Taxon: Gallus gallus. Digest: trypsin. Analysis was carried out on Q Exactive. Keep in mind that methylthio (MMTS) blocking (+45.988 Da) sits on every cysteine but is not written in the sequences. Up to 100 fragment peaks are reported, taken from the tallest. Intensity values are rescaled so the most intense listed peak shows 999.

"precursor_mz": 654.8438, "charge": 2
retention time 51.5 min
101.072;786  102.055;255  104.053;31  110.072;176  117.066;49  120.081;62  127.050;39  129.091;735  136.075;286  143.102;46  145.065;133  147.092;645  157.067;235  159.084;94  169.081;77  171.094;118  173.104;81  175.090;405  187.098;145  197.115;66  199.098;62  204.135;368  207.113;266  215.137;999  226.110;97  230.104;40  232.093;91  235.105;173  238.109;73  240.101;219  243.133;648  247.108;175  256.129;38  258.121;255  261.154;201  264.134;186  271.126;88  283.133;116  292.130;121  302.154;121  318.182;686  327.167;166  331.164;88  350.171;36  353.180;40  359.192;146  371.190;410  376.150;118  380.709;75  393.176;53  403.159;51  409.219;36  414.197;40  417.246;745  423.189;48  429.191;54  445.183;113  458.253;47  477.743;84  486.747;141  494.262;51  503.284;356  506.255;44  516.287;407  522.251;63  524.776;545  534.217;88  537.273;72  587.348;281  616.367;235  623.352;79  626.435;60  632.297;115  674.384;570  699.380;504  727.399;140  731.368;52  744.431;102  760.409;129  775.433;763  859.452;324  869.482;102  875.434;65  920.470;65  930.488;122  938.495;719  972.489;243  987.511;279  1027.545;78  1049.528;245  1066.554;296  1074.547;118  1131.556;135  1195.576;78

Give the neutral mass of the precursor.
1307.673 Da, where the mass equals 2 times (m/z − 1.00728).

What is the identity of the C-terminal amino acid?
K, that is, lysine.

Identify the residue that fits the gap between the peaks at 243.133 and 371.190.
The difference is 128.057, which corresponds to glutamine (Q), residue mass 128.059.

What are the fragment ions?
261.154 (y2) | 318.182 (y3) | 417.246 (y4) | 587.348 (y6) | 674.384 (y7) | 775.433 (y8) | 938.495 (y9) | 1066.554 (y10) | 1195.576 (y11) | 243.133 (b2) | 371.190 (b3) | 920.470 (y9-H2O) | 1049.528 (y10-NH3) | 524.776 (y10-H2O^2) | 353.180 (b3-H2O) | 215.137 (a2) | 359.192 (int(TSAV)) | 393.176 (int(QYT)) | 423.189 (int(YTSA)) | 101.072 (immonium Q) | 102.055 (immonium E) | 136.075 (immonium Y)

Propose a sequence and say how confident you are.
LEQYTSAVVGNK
Match confidence: 0.99
Other possibilities: n/a

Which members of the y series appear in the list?
y2, y3, y4, y6, y7, y8, y9, y10 and y11.